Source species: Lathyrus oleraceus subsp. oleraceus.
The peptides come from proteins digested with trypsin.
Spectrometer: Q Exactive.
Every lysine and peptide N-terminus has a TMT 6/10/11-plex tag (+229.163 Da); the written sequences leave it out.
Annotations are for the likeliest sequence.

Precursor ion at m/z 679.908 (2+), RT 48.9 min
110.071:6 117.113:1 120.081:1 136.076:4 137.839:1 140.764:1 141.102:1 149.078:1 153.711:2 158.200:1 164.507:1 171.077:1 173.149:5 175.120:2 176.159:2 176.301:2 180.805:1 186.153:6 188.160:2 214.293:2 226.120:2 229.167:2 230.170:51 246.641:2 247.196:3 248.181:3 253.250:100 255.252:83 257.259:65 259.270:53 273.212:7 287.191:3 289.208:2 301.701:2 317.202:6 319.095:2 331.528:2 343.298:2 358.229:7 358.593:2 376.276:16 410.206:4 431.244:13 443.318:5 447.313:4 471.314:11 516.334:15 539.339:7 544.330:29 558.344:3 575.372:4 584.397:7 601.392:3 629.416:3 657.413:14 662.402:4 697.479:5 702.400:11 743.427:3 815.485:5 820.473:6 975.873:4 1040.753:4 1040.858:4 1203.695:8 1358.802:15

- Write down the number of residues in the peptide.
  The peptide has 8 residues.

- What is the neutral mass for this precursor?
  1357.801 Da [(m/z − 1.00728) × 2].

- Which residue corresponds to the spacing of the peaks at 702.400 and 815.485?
  Gap of 113.085 observed, consistent with residue mass 113.084 for leucine or isoleucine (L/I).

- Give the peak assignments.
  136.076: immonium Y; 230.170: whole tag; 289.208: a1; 317.202: b1; 376.276: y1; 431.244: b3; 516.334: a4; 539.339: y2; 544.330: b4; 629.416: a5; 657.413: b5; 702.400: y3; 815.485: y4; 820.473: b6; 1358.802: precursor

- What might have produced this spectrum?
  1. SGGLIYYK [99%]
Another precursor seems to contribute: AGIIISQAK/2 at m/z 679.94, with 358.229: b2; 447.313: y2; 471.314: b3; 575.372: y3; 584.397: b4; 662.402: y4; 697.479: b5